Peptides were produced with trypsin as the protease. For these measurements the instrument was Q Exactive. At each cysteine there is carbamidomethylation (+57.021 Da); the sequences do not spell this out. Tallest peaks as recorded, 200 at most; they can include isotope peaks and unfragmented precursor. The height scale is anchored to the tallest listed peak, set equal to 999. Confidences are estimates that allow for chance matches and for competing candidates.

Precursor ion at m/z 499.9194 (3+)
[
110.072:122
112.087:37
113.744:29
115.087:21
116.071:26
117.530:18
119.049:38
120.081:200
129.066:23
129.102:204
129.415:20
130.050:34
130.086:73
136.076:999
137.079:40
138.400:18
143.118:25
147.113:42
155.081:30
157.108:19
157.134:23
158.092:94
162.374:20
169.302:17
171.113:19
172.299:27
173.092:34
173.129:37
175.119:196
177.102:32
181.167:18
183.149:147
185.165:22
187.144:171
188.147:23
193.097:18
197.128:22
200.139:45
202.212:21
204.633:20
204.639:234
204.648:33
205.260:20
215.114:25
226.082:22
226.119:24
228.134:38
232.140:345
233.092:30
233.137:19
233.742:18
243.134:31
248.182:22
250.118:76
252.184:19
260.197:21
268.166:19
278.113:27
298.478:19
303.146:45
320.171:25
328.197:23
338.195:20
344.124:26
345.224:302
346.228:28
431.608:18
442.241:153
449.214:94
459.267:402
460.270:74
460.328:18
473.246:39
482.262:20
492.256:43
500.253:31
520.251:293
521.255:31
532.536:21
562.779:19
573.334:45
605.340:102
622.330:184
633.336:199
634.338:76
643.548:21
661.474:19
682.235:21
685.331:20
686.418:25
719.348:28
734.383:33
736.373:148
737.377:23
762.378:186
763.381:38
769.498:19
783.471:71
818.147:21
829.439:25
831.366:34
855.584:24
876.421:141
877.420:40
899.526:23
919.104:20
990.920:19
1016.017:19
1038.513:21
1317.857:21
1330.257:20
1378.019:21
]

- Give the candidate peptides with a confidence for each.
  YREALENYNIGR (near certain, 99%)

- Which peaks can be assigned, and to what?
  112.087: immonium R-NH3, 136.076: immonium Y, 137.079: immonium Y iso1, 143.118: internal-IG-CO, 157.108: y1-H2O, 158.092: y1-NH3, 171.113: internal-IG, 175.119: y1, 200.139: internal-NI-CO, 215.114: y2-NH3, 228.134: internal-NI, 232.140: y2, 243.134: internal-LE, 250.118: internal-NY-CO, 278.113: internal-NY, 303.146: b2-NH3, 320.171: b2, 328.197: y3-NH3, 345.224: y3, 346.228: y3 iso1, 442.241: y4-NH3, 449.214: b3, 459.267: y4, 460.270: y4 iso1, 492.256: a4, 520.251: b4, 521.255: b4 iso1, 605.340: a5, 622.330: y5, 633.336: b5, 634.338: b5 iso1, 719.348: y6-NH3, 734.383: a6, 736.373: y6, 737.377: y6 iso1, 762.378: b6, 763.381: b6 iso1, 876.421: b7, 877.420: b7 iso1

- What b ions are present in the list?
  b2, b3, b4, b5, b6 and b7.

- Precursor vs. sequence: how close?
  From the calculated m/z, 499.9197, an error of -0.5 ppm follows.

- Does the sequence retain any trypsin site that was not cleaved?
  1, located after R2.

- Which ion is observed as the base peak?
  m/z 136.076, ion immonium Y, the immonium ion of tyrosine.